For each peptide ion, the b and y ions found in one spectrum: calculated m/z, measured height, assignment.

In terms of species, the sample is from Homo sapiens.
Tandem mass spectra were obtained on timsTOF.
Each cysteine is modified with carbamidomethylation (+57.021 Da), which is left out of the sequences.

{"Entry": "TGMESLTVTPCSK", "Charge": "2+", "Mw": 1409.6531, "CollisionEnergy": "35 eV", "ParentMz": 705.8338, "productMz": [290.12, 419.16, 491.23, 592.28, 619.28, 691.34, 720.32, 792.39, 819.39, 905.48, 920.44, 992.51, 1121.55, 1177.52, 1252.59, 1264.55], "rel_int": [61.67, 44.80, 68.16, 100.00, 47.41, 90.28, 43.51, 50.00, 33.11, 33.76, 37.67, 14.93, 37.67, 30.52, 38.96, 27.27], "annotation": ["b3", "b4", "y4", "y5", "b6", "y6", "b7", "y7", "b8", "y8", "b9", "y9", "y10", "b11", "y11", "b12"]}

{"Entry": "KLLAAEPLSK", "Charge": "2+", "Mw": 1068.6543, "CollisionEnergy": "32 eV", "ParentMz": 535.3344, "productMz": [234.14, 242.19, 347.23, 355.27, 426.31, 444.28, 497.34, 573.32, 626.39, 644.36, 715.40, 723.44, 828.48, 836.52, 923.56, 941.57], "rel_int": [26.98, 19.85, 30.54, 22.39, 26.22, 46.56, 32.57, 24.43, 20.10, 31.05, 47.83, 18.07, 100.00, 23.67, 19.85, 22.90], "annotation": ["y2", "b2", "y3", "b3", "b4", "y4", "b5", "y5", "b6", "y6", "y7", "b7", "y8", "b8", "b9", "y9"]}

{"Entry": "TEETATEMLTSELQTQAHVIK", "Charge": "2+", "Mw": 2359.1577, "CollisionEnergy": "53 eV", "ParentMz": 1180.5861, "productMz": [359.27, 461.19, 567.36, 695.42, 762.32, 893.36, 1037.61, 1166.65], "rel_int": [85.11, 91.50, 63.82, 53.17, 44.68, 48.93, 44.68, 100.00], "annotation": ["y3", "b4", "y5", "y6", "b7", "b8", "y9", "y10"]}